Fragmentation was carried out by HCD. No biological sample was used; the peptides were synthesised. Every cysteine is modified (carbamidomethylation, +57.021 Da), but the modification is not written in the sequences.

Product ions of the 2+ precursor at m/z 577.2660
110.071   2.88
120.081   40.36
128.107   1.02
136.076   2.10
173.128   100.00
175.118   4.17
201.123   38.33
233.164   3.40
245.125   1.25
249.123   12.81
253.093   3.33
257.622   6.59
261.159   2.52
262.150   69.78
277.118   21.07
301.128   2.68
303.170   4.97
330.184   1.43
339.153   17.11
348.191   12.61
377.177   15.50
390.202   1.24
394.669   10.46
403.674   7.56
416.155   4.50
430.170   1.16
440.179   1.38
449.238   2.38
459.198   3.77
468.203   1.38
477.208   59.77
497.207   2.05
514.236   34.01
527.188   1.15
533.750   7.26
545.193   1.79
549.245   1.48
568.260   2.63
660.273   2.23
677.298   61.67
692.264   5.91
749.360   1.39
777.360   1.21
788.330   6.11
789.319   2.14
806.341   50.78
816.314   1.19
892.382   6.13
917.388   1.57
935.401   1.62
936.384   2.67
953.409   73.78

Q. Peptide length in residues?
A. Its length is 9 residues.

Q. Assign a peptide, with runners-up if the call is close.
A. SLFEYHDSR
Posterior probability: 0.99
Competing matches: none in contention

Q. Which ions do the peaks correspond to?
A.
  110.071 Imm-H
  120.081 Imm-F
  136.076 Imm-Y
  173.128 a2
  175.118 y1
  201.123 b2
  233.164 internal LF-CO
  245.125 y2-NH3
  249.123 internal FE-CO
  253.093 internal HD
  257.622 y4^2+
  261.159 internal LF
  262.150 y2
  277.118 internal FE
  301.128 internal YH
  330.184 b3-H2O
  339.153 y5^2+
  348.191 b3
  377.177 y3
  390.202 internal LFE
  394.669 y6-H2O^2+
  403.674 y6^2+
  416.155 internal YHD
  430.170 internal EYH
  440.179 internal FEY
  468.203 y7-H2O^2+
  477.208 y7^2+
  497.207 y4-NH3
  514.236 y4
  533.750 y8^2+
  568.260 precursor-H2O^2+
  660.273 y5-NH3
  677.298 y5
  749.360 a6
  777.360 b6
  788.330 y6-H2O
  789.319 y6-NH3
  806.341 y6
  892.382 b7
  935.401 y7-H2O
  936.384 y7-NH3
  953.409 y7

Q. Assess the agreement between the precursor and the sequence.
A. The m/z should be 577.2673 in theory, so the error is -2.2 ppm.

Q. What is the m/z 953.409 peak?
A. The ion observed at m/z 953.409 is y7. It represents the last 7 residues (FEYHDSR), charge 1+.

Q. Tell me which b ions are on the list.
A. b2, b3, b6 and b7.